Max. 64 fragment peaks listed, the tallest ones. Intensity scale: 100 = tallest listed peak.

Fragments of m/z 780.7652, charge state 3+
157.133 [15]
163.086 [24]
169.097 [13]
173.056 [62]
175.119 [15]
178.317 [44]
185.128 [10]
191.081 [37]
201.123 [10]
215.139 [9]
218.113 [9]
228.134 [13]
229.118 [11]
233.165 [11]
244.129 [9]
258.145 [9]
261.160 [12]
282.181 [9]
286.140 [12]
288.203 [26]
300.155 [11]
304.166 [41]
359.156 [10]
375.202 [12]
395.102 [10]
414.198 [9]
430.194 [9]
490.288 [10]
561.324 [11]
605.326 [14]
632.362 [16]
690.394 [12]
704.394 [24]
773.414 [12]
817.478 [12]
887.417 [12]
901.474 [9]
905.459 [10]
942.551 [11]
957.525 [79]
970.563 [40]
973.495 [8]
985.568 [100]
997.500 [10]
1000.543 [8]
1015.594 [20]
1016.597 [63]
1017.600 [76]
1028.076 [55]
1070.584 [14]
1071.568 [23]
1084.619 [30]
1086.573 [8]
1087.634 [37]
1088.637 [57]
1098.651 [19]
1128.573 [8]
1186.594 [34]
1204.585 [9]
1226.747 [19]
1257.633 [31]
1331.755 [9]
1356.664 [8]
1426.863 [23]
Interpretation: [Carbamyl]-EIDGGAQTVSLKLPAIVTTDLR
Reliability: fairly confident
Also possible: none in contention
Modifications: carbamylation on the N-terminus; Elemental formula: C101H174N28O35; Intensity explained: 34%; Cleavages seen: 12 of 21; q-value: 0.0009
Matched peaks: 173.056 -> b1 | 175.119 -> y1 | 244.129 -> y4-NH3^2+ | 258.145 -> a2 | 282.181 -> internal LPA | 286.140 -> b2 | 288.203 -> y2 | 605.326 -> y5 | 704.394 -> y6 | 817.478 -> y7 | 970.563 -> y19^2+ | 985.568 -> y9 | 1028.076 -> y20^2+ | 1084.619 -> y21^2+ | 1098.651 -> y10 | 1226.747 -> y11 | 1426.863 -> y13

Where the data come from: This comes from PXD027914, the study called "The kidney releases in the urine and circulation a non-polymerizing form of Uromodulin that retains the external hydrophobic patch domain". Experimental condition: organism: Homo sapiens; method: Orbitrap Fusion Lumos, trypsin digest, EThcD. Protease: trypsin. Precursors were fragmented using HCD.